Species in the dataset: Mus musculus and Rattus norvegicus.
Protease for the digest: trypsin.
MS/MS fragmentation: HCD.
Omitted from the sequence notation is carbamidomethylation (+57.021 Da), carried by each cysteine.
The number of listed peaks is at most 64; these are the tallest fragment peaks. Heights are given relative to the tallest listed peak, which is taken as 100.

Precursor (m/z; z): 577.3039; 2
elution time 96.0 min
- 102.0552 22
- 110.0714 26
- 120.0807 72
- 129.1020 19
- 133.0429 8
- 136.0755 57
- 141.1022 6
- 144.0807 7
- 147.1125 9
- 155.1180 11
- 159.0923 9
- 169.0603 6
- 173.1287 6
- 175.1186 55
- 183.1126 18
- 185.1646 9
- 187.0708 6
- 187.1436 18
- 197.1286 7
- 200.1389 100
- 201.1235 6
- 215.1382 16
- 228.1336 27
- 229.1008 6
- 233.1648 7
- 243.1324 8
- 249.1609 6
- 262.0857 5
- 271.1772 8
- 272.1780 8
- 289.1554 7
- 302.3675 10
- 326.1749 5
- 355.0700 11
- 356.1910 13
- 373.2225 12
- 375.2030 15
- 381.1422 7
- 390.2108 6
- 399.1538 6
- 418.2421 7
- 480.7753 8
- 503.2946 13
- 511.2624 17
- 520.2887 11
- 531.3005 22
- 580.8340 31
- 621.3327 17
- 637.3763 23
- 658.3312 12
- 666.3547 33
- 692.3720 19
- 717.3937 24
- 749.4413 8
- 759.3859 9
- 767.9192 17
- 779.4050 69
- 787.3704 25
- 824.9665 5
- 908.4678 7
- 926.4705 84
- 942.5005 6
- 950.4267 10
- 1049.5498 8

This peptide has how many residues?
10 residues long.

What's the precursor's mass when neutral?
Evaluating 2 × (m/z − 1.00728) gives 1152.593 Da.

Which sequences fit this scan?
NLFSATFPTR (prob. 99%)

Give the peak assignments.
120.0807: imm(F)
175.1186: y1
200.1389: a2
228.1336: b2
356.1910: y3-NH3
373.2225: y3
375.2030: b3
390.2108: y7^2
520.2887: y4
621.3327: y5
692.3720: y6
779.4050: y7
908.4678: y8-H2O
926.4705: y8